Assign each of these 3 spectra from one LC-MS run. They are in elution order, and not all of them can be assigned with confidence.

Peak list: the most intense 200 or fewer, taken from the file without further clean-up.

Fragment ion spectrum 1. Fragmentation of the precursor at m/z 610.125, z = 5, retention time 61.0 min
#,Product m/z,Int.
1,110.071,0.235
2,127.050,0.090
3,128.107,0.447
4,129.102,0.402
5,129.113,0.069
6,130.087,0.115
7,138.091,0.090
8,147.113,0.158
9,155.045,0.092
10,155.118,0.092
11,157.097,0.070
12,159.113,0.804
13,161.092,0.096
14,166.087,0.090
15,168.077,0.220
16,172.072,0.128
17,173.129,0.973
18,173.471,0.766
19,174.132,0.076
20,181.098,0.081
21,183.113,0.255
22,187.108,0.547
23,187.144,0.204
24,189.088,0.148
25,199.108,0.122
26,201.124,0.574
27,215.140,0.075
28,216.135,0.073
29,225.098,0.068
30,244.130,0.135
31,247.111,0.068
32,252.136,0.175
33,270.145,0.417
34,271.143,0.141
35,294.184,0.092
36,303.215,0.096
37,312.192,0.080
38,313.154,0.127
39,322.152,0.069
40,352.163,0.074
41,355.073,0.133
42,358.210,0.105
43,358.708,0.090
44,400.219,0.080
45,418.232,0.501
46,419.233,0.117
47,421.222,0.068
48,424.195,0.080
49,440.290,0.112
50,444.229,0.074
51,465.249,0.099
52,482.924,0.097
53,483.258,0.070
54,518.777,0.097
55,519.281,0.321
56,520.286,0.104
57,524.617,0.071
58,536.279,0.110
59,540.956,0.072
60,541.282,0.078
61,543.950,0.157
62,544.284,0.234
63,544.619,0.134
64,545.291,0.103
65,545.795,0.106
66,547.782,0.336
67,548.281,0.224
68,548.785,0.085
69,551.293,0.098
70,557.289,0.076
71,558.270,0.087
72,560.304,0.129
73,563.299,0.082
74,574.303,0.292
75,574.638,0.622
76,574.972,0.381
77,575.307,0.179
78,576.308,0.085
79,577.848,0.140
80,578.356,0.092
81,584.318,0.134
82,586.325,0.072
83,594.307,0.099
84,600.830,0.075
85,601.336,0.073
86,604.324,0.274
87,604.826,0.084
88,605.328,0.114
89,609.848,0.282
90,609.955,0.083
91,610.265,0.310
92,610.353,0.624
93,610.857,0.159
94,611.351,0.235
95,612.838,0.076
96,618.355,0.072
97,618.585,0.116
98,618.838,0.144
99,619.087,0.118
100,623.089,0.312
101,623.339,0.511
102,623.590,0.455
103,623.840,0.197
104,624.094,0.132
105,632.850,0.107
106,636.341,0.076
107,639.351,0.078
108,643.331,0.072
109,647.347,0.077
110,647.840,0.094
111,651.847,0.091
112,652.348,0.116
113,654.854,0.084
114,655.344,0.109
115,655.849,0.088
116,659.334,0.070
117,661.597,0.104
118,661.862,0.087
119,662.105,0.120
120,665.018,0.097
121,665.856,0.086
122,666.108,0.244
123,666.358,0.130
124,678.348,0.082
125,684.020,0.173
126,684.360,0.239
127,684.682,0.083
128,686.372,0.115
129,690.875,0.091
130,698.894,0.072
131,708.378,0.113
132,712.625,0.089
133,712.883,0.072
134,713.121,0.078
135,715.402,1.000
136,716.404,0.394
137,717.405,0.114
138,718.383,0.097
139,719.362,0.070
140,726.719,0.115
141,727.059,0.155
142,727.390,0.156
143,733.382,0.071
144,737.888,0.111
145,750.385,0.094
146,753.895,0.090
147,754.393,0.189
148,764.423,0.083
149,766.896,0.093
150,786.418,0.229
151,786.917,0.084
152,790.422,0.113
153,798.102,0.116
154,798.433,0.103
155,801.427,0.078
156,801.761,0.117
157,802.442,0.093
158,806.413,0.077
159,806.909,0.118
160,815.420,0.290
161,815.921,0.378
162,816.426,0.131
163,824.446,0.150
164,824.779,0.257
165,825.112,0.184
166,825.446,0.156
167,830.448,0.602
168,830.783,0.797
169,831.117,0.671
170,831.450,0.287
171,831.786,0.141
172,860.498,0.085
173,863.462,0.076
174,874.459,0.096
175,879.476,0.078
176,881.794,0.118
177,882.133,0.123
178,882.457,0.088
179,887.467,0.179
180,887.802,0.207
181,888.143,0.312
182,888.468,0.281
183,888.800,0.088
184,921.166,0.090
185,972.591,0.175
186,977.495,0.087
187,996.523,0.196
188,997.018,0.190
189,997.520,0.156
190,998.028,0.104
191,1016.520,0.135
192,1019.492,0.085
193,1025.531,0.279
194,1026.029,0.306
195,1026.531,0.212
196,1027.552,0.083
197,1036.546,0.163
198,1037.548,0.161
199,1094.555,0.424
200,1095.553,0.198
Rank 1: not identified
Neutral mass: 3045.589 Da

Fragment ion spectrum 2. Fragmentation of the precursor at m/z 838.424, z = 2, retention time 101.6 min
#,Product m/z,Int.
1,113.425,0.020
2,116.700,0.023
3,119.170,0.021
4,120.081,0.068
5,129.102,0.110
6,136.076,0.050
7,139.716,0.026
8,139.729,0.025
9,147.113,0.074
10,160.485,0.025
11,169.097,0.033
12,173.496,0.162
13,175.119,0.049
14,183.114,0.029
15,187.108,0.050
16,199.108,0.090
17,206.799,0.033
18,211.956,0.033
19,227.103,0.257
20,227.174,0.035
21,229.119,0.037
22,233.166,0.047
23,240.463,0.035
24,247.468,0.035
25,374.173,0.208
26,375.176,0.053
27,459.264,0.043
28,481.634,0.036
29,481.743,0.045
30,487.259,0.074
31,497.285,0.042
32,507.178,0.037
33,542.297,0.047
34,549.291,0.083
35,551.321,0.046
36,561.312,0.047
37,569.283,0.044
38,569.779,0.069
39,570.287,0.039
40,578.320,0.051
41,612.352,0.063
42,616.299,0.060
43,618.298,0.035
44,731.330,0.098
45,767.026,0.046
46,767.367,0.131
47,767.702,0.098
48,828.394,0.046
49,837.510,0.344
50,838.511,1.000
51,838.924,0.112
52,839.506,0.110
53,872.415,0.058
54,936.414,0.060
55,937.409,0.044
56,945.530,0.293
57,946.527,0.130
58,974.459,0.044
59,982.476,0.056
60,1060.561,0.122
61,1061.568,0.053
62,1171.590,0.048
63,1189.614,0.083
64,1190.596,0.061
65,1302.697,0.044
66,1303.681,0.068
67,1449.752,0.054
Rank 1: PEFLEDPSVLTK[+58.0055]DK, favoured, 70%
Neutral mass: 1674.833 Da
Peak annotations: 147.113 is y1, 549.291 is y4, 945.530 is y8, 1060.561 is y9, 1189.614 is y10, 1302.697 is y11, 1449.752 is y12, 227.103 is b2, 374.173 is b3, 487.259 is b4, 616.299 is b5, 731.330 is b6, 828.394 is b7, 129.102 is y1-H2O, 1171.590 is y10-H2O, 199.108 is a2, 459.264 is a4, 169.097 is SV-H2O internal, 187.108 is SV internal, 120.081 is imm. F, 375.176 is b3 iso1, 946.527 is y8 iso1, 1061.568 is y9 iso1

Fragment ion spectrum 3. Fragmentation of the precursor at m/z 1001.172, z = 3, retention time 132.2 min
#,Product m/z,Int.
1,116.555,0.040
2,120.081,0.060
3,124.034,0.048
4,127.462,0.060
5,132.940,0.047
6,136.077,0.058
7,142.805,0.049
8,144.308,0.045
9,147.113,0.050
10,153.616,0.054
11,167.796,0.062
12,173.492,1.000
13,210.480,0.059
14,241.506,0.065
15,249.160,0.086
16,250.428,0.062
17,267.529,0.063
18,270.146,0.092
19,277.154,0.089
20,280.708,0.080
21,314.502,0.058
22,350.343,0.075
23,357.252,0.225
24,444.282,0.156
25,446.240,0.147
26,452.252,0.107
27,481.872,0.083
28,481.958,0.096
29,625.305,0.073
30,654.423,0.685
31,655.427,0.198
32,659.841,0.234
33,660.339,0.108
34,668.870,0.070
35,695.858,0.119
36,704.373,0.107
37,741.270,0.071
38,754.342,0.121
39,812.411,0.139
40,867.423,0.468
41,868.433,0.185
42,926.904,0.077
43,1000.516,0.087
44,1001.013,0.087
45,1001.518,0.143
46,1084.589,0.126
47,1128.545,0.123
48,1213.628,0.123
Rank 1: HK[+58.0055]SDVEIPATVTAFSFEDDTVPLSPLK, outside chance, 35%
Neutral mass: 3000.494 Da
Peak annotations: 147.113 is y1, 357.252 is y3, 444.282 is y4, 654.423 is y6, 1084.589 is y10, 1213.628 is y11, 625.305 is b5, 754.342 is b6, 867.423 is b7, 704.373 is b13++, 659.841 is b12-H2O++, 695.858 is b13-NH3++, 812.411 is b15-H2O++, 270.146 is PAT internal, 120.081 is imm. F, 655.427 is y6 iso1, 660.339 is b12-H2O++ iso1, 868.433 is b7 iso1

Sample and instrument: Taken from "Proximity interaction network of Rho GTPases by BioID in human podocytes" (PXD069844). Origin (species): Homo sapiens. Sample details: material: immortalized podocytes, streptavidin pulldown; treatment: BioID bait Rac1; genotype: nucleotide-free mutant. Proteolysis was carried out with trypsin. Note that the instrument was Orbitrap Fusion.